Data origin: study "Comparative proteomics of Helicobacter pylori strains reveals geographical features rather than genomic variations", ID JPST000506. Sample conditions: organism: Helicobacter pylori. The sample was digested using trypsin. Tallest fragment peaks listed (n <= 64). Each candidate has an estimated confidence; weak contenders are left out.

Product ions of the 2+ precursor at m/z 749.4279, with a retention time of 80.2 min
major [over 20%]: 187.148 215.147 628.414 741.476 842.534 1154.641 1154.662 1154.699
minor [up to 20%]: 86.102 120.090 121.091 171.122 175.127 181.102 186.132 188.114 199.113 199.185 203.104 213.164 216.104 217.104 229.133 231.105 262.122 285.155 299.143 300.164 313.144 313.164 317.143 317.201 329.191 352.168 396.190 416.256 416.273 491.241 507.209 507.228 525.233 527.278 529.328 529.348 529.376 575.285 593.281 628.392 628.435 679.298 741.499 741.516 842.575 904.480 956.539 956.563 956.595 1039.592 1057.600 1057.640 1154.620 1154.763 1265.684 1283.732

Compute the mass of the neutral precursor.
By the relation M = (m/z − 1.00728) × 2, M is 1496.841 Da.

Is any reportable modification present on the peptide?
No.

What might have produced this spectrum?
{"TIEPTNTLVLVAAR": "99%"}

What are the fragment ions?
187.15 a2 | 213.16 internal-LV | 215.15 b2 | 229.13 y2-NH3 | 300.16 y3-NH3 | 317.14 internal-TNT | 317.20 y3 | 416.26 y4 | 527.28 internal-PTNTL | 529.33 y10++ | 529.35 y5 | 628.41 y6 | 741.50 y7 | 842.53 y8 | 956.60 y9 | 1057.64 y10 | 1154.70 y11 | 1283.73 y12

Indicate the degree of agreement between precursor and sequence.
The error is -10.0 ppm relative to the theoretical m/z of 749.4354.

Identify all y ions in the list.
y3, y4, y5, y6, y7, y8, y9, y10, y11 and y12.